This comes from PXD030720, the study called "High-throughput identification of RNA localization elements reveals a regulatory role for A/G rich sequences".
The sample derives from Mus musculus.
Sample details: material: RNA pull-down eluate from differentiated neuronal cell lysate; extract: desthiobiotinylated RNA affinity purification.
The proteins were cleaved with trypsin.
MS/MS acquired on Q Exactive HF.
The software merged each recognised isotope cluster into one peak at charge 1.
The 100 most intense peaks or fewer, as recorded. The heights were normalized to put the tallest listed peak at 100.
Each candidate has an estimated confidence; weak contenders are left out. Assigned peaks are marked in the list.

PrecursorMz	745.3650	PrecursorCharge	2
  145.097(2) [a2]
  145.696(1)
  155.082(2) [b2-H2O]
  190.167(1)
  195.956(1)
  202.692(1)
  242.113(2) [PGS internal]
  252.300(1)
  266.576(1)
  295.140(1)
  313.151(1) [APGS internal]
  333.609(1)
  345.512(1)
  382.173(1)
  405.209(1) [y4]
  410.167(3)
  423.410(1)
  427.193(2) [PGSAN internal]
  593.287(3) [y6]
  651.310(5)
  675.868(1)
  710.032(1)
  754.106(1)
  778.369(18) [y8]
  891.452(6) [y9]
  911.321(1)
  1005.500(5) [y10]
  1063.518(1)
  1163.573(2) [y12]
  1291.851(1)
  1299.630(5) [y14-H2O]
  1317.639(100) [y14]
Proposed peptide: TAPGSANLGQSTNGSK
Assignment confidence: highly likely
Modifications: none | Precursor mass error: -0.9 ppm | Matched intensity: 85% | Cleavages seen: 7 of 15 | Protein's organism: Mus musculus | Order taken from the database: T1-A2, P3-G4, S5-A6, G9-Q10, S11-T12, N13-K16